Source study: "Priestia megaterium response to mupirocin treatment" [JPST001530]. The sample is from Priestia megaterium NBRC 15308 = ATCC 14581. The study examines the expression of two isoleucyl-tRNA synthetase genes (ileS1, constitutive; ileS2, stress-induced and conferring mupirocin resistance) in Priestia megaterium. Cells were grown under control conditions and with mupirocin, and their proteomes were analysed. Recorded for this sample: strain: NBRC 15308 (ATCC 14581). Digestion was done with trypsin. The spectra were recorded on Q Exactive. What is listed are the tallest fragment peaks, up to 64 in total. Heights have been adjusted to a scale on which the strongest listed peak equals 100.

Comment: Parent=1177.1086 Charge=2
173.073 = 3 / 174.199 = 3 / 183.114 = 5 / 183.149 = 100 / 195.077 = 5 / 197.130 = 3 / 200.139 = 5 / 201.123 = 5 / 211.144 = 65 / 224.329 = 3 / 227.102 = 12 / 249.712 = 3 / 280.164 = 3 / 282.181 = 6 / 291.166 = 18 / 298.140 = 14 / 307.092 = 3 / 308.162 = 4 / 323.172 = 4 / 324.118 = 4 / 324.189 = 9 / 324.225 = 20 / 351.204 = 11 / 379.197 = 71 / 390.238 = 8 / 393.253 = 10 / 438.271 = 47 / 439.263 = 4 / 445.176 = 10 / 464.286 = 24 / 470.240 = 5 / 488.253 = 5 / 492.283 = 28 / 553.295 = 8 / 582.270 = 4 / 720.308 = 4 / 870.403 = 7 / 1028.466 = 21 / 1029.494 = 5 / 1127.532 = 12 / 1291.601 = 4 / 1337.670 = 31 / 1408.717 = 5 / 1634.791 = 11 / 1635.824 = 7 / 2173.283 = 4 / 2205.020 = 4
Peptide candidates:
#1 (pyro)-QAVPLLNPEAPIVGTGMEYVSGK, 98%
Modified residues: cyclisation to pyroglutamate on the N-terminus; Chemical formula: C106H169N25O33S; Theoretical neutral mass: 2352.2035 Da; Mass error: -0.4 ppm; Intensity explained: 53%; Backbone bonds with an ion: 11 of 22; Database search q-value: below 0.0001; Protein: DNA-directed RNA polymerase subunit beta (rpoB, A0A0B6AKT8); Position in protein: 646-668; Taxon: Priestia megaterium; Neutral mass: 2352.203 Da; Residues the ladder does not order: Q1-P4, L6-N7, P8-E9, P11-I12, G14-T15, G16-E18, S21-K23
Ion assignments: 282.181 internal-API | 291.166 y3 | 298.140 internal-PEA | 324.225 internal-PLL | 351.204 a4 | 379.197 b4 | 390.238 y4 | 438.271 internal-PLLN | 464.286 a5 | 492.283 b5 | 553.295 y5 | 870.403 y8 | 1028.466 y10 | 1127.532 y11 | 1337.670 y13 | 1408.717 y14 | 1634.791 y16